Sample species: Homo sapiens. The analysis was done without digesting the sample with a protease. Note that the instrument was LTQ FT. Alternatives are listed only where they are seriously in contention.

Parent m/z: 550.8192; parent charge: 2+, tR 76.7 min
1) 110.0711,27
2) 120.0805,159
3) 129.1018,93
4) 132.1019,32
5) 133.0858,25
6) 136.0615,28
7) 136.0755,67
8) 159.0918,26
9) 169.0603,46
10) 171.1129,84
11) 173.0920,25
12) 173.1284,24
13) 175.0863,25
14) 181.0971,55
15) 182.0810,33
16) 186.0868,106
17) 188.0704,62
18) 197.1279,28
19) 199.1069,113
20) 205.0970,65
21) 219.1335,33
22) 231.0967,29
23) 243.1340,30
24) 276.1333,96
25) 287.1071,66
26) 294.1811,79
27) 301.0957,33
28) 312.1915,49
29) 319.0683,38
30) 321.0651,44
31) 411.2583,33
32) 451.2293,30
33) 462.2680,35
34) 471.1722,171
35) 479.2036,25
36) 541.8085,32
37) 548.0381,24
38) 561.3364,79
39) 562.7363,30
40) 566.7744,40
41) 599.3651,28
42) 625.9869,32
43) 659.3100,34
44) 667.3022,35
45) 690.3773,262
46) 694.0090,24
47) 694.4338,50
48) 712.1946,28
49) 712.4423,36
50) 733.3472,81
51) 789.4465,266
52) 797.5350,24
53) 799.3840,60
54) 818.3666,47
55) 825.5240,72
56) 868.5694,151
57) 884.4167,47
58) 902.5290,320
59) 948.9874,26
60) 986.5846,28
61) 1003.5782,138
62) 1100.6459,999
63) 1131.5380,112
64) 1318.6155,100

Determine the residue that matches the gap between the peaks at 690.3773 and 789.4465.
Gap 99.0692: valine (V), residue mass 99.0684.

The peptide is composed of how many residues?
A total of 10 residues.

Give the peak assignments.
[(132.1019, "y1"), (219.1335, "y2"), (462.2680, "y4"), (561.3364, "y5"), (690.3773, "y6"), (789.4465, "y7"), (902.5290, "y8"), (1003.5782, "y9"), (199.1069, "b2"), (312.1915, "b3"), (411.2583, "b4"), (181.0971, "b2-H2O"), (294.1811, "b3-H2O"), (171.1129, "a2"), (541.8085, "precursor-H2O++")]

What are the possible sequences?
PTLVEVSRSL
Certainty: high

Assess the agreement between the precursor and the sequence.
The error is +0.1 ppm relative to the theoretical m/z of 550.8191.

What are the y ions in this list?
y1, y2, y4, y5, y6, y7, y8 and y9.

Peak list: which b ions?
b2, b3 and b4.

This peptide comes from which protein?
Albumin (ALB, P02769, Bos taurus), residues 444 to 453.